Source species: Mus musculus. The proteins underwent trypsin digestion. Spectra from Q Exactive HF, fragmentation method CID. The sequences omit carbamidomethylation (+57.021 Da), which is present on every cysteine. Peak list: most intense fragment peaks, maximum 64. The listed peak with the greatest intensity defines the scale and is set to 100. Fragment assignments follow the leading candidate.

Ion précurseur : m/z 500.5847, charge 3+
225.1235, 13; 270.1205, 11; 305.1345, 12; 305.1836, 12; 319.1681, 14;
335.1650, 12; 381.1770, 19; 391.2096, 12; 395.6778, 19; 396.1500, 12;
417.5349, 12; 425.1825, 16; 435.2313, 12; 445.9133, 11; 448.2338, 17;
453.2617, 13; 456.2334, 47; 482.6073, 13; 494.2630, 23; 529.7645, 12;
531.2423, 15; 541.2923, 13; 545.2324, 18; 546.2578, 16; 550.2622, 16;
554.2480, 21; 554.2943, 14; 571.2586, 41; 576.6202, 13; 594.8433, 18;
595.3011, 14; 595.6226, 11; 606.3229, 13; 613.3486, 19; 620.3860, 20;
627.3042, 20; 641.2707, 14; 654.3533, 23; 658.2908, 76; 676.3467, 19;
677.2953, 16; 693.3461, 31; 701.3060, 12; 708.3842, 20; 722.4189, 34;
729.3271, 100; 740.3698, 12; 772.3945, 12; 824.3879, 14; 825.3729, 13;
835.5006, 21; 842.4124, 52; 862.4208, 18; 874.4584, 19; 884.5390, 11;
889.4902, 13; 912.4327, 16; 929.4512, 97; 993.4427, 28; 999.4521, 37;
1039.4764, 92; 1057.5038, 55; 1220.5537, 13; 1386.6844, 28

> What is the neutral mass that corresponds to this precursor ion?
1498.732 Da, calculated as (m/z − 1.00728) × 3.

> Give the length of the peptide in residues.
The peptide is 14 residues long.

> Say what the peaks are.
729.3271	y7
929.4512	y9
658.2908	y6
1057.5038	y10
842.4124	y8
456.2334	y4
571.2586	y5
641.2707	y6-NH3

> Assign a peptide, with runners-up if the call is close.
ISEIQSLASDHSGR (0.99)

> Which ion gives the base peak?
m/z 729.3271 is assigned as y7, that is, the last 7 residues (ASDHSGR), charge 1+.

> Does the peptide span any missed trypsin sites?
Zero.

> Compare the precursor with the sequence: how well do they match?
Error -3.5 ppm vs. calculated m/z 500.5865.